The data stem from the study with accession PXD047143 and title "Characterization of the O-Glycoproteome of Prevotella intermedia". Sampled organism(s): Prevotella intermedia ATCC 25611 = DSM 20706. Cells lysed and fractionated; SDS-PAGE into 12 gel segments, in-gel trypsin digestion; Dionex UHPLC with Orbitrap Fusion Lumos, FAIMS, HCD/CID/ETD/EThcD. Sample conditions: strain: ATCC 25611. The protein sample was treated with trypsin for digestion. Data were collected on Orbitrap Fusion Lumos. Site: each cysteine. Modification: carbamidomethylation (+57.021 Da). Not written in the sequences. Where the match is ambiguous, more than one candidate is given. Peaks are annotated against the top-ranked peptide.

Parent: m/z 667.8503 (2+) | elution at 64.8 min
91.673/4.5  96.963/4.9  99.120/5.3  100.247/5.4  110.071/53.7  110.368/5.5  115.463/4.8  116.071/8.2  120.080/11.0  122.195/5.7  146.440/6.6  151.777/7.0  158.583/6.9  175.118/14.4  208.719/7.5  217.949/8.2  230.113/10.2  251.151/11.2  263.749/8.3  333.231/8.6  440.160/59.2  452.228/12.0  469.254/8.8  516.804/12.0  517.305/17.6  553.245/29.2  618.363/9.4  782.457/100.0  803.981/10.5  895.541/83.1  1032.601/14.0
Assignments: 175.118 [y1], 469.254 [y3], 782.457 [y6], 895.541 [y7], 1032.601 [y8], 516.804 [y8²⁺], 440.160 [b3], 553.245 [b4], 452.228 [y3-NH3], 251.151 [internal HL], 110.071 [imm. H], 120.080 [imm. F]
Putative IDs:
- [Acetyl]-MEHLLSLFFR [near certain, 99%]
Modifications: acetylation on the N-terminus
Elemental formula: C63H95N15O15S
Calculated monoisotopic mass: 1333.6853 Da
Error: +0.6 ppm
Share of listed intensity explained: 74%
Bonds covered: 5 of 9
From protein: Na(+)-translocating NADH-quinone reductase subunit E (nqrE, A0A1P8JNJ4)
Position in protein: 1-10
Taxon: Prevotella intermedia
Observed mass: 1333.686 Da
Order not fixed by the main ion series: M1-E2, L5-L7